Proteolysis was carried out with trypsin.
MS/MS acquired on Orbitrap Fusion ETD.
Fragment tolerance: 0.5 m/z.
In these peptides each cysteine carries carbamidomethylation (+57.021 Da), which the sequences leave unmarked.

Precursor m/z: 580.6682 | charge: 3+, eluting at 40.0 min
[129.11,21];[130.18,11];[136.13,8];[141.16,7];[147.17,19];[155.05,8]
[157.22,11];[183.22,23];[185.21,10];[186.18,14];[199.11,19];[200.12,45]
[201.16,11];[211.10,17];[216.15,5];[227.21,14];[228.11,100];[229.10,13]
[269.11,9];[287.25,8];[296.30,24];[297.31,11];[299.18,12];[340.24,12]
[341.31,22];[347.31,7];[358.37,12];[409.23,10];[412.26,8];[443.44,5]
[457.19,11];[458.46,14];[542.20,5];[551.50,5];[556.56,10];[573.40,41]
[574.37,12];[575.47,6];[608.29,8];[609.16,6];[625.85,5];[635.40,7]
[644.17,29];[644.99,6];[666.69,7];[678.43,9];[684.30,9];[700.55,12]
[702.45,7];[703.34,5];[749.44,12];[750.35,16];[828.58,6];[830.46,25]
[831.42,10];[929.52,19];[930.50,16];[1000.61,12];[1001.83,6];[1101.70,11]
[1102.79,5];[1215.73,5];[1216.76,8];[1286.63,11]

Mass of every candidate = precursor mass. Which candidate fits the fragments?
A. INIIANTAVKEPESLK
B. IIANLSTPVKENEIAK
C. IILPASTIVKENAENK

A - INIIANTAVKEPESLK. Matched b and y ions stand at 18 for A, 10 for B and 6 for C.

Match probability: 99%
Peak identities:
- b2, 228.11
- a2, 200.12
- y5, 573.40
- y12++, 644.17
- y7, 830.46
- b3, 341.31
- y1-H2O, 129.11
- y8, 929.52
- y1, 147.17
- b2-NH3, 211.10
- y9, 1000.61
- y13++, 700.55
- y5 iso1, 574.37
- y10, 1101.70
- y12, 1286.63
- y7 iso1, 831.42
- y6-H2O, 684.30
- y11++, 608.29
- y5++, 287.25
- y6, 702.45
- y3, 347.31
- y10++, 551.50
- y10 iso1, 1102.79
- y11, 1215.73